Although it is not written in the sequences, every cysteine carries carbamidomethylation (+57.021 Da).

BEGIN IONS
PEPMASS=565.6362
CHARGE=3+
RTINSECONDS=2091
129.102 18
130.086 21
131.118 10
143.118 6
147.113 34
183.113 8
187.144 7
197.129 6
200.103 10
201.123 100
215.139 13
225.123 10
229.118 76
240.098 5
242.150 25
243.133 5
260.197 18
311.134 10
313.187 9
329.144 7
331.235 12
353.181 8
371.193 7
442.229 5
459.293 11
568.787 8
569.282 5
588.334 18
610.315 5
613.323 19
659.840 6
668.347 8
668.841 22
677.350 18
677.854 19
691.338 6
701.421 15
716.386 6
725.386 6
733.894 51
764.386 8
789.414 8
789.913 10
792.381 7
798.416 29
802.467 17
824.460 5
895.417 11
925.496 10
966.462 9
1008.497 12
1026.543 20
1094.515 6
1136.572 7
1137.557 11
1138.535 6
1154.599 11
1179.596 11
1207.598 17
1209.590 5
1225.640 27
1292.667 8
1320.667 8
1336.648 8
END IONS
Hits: unidentified

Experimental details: The sample originates from Homo sapiens. Sample details: material: lens fiber cells; extract: urea-insoluble fraction. The proteins underwent trypsin digestion. Acquisition details: instrument Q Exactive, fragmentation HCD.